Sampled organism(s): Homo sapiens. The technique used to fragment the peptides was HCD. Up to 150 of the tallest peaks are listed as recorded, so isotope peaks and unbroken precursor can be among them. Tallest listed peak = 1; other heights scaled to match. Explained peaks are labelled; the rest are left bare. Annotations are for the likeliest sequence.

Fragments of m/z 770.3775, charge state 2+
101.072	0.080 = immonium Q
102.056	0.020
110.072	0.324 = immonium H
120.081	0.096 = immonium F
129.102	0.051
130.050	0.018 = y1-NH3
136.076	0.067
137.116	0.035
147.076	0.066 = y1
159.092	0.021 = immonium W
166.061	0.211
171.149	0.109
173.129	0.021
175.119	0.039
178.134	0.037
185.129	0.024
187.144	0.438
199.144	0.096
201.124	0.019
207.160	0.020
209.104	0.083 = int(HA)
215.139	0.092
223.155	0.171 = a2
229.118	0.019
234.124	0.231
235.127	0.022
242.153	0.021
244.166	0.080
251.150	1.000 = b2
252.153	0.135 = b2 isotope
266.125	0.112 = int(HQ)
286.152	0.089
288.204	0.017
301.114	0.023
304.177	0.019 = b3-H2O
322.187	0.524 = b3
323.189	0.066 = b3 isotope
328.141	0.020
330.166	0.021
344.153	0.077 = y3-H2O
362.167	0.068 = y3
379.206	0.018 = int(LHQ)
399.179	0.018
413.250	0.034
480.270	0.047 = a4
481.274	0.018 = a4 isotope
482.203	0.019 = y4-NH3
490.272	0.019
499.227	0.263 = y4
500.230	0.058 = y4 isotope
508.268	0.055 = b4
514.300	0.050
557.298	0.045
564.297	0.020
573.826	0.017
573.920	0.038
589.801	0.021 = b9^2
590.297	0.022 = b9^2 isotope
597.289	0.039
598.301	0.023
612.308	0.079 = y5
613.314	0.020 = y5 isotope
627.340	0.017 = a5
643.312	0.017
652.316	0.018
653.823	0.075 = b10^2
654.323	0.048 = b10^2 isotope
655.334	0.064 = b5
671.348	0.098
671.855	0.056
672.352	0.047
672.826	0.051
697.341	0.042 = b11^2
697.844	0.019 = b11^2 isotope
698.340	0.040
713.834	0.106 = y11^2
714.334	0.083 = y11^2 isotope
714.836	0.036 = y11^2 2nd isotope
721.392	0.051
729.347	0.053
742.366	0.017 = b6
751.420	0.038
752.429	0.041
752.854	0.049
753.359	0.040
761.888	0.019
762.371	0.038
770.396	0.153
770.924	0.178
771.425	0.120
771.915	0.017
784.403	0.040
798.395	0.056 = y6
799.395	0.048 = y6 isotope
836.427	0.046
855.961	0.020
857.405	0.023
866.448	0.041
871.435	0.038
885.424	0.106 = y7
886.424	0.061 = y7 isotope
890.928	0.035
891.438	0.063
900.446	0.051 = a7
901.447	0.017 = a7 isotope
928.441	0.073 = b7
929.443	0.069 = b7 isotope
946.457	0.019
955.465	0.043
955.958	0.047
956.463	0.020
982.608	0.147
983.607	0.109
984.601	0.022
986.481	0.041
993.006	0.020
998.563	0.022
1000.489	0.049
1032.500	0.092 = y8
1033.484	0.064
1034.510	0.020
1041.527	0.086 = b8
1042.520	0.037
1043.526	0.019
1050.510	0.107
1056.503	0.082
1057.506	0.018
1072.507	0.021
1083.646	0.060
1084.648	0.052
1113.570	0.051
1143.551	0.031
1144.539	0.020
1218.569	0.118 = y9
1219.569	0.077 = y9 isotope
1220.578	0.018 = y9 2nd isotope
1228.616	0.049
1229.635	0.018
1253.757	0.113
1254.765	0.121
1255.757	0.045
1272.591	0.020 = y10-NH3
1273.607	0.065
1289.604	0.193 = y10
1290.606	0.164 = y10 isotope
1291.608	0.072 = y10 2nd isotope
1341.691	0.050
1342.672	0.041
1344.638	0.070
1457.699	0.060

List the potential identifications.
LHAWFSWLHQSQ (confidence 99%)

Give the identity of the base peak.
You are looking at b2 at m/z 251.150, which corresponds to the first 2 residues (LH), charge 1+.

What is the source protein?
Mannosyl-oligosaccharide glucosidase (MOGS, Q13724), residues 541 to 552.